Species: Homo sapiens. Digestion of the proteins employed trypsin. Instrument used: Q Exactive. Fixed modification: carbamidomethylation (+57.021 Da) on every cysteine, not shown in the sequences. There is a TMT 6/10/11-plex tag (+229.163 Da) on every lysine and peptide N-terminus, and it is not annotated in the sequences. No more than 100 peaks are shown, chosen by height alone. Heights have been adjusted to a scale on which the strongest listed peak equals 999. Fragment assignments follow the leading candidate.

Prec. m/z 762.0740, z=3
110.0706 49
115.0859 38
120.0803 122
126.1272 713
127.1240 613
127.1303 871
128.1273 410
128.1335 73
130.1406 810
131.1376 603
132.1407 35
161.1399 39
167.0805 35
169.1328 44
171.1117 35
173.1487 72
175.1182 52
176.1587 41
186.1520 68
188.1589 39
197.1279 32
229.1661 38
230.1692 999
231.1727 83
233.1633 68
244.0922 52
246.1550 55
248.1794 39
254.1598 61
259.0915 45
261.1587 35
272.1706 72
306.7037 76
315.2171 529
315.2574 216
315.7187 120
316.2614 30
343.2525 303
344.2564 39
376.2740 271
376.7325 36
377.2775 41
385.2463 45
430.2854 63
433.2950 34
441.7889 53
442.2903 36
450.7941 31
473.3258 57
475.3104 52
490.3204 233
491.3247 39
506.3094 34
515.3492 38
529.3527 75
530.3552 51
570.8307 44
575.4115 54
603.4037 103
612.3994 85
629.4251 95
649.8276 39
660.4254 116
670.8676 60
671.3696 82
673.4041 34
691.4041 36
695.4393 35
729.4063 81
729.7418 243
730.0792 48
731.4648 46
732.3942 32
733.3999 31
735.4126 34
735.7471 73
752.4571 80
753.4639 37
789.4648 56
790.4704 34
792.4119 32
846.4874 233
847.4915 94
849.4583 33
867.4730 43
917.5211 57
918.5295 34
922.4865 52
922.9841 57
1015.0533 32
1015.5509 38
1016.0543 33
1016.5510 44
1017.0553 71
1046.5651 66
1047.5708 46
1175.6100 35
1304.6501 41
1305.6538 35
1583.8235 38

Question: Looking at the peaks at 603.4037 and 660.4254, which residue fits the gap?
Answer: The spacing of 57.0217 matches glycine (G), whose residue mass is 57.0215.

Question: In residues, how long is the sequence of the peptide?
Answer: Length: 16 residues.

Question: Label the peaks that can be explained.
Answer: 376.2740 (y1 +K), 629.4251 (y3 +PR), 315.2171 (y3++), 343.2525 (b1 +I), 490.3204 (b2 +F), 603.4037 (b3 +L), 660.4254 (b4 +G), 731.4648 (b5 +A), 846.4874 (b6 +D), 917.5211 (b7 +A), 1046.5651 (b8 +E), 1175.6100 (b9 +E), 1304.6501 (b10 +E), 515.3492 (y2-NH3), 612.3994 (y3-NH3), 306.7037 (y3-NH3++), 849.4583 (y5-H2O), 385.2463 (y5-H3PO4++), 441.7889 (y6-H3PO4++), 506.3094 (y7-H3PO4++), 570.8307 (y8-H3PO4++), 670.8676 (y10-H3PO4++), 1583.8235 (y13-H3PO4), 792.4119 (y13-H3PO4++), 922.4865 (y15-H3PO4++), 315.2574 (a1), 575.4115 (a3), 729.4063 (precursor-H3PO4+++), 171.1117 (internal LG), 233.1633 (internal FL-CO), 244.0922 (internal GAD), 254.1598 (internal PR), 259.0915 (internal EE), 261.1587 (internal FL), 120.0803 (F immonium), 230.1692 (whole tag), 126.1272 (reporter), 127.1240 (reporter), 127.1303 (reporter), 128.1273 (reporter), 128.1335 (reporter), 130.1406 (reporter), 131.1376 (reporter), 132.1407 (reporter iso1), 231.1727 (whole tag iso1), 315.7187 (y3++ iso1), 316.2614 (a1 iso1), 344.2564 (b1 iso1), 377.2775 (y1 iso1), 442.2903 (y6-H3PO4++ iso1), 491.3247 (b2 iso1), 671.3696 (y10-H3PO4++ iso1), 847.4915 (b6 iso1), 918.5295 (b7 iso1), 922.9841 (y15-H3PO4++ iso1), 1047.5708 (b8 iso1), 1305.6538 (b10 iso1)

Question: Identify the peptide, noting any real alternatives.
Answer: IFLGADAEEEIGT[Phospho]PRK (near certain)

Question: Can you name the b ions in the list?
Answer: b1, b2, b3, b4, b5, b6, b7, b8, b9 and b10.

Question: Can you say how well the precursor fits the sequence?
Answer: A theoretical m/z of 762.0712 puts the error at +3.7 ppm.